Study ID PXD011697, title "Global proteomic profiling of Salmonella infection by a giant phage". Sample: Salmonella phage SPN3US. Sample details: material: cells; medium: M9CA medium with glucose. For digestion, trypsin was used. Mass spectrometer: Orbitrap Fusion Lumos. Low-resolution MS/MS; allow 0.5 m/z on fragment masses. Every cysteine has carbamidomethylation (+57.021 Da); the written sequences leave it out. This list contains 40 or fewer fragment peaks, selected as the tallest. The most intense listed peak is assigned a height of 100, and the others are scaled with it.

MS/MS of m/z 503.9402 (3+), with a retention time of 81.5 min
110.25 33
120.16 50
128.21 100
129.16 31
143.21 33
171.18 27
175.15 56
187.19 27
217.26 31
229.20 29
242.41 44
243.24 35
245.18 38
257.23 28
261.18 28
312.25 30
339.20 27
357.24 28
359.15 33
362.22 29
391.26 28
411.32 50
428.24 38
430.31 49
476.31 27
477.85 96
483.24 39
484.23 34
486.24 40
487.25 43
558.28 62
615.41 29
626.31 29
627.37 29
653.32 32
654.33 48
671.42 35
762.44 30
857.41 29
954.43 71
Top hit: (+42.01)-LTGLEPGELFVHR
ID confidence: leaning, 80%
Alternative assignments: another sequence or form (doubtful, 20%)
Measured neutral mass: 1508.799 Da
Fragment matches: 128.21 = a1 | 477.85 = y8 2+ | 954.43 = y8 | 558.28 = y4 | 175.15 = y1 | 120.16 = imm F | 411.32 = y3 | 671.42 = y5 | 110.25 = imm H | 653.32 = b6 | 312.25 = y2 | 229.20 = a2 | 362.22 = y9 3+ | 627.37 = y11 2+ | 857.41 = y7 | 257.23 = b2